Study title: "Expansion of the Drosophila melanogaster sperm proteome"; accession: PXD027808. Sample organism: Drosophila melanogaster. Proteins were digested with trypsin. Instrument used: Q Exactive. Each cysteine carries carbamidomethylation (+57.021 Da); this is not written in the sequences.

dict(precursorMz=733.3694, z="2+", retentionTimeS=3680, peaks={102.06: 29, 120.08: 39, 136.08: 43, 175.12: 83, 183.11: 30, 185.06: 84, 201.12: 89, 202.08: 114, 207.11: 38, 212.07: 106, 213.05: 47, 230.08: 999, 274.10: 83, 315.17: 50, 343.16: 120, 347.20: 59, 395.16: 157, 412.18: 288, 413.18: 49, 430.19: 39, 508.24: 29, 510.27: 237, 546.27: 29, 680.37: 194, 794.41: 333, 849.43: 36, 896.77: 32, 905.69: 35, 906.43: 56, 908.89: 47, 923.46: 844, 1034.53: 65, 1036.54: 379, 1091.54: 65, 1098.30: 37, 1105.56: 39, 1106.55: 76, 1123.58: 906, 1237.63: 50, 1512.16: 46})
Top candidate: DNISIENGIYATR (confidence 99%)
Elemental formula: C62H100N18O23; Intensity explained: 85%; From protein: Dynein heavy chain at 16F (Dhc16F, Q9VWZ3); Protein positions: 2994-3006; Taxon: Drosophila melanogaster
What each peak is:
102.06: imm E
136.08: imm Y
175.12: y1
183.11: internal IS-18
201.12: internal IS
202.08: a2
212.07: b2-18
213.05: b2-17
230.08: b2
315.17: a3
343.16: b3
347.20: y3
412.18: b4-18
430.19: b4
510.27: y4
680.37: y6
794.41: y7
906.43: y8-17
923.46: y8
1036.54: y9
1105.56: y10-18
1106.55: y10-17
1123.58: y10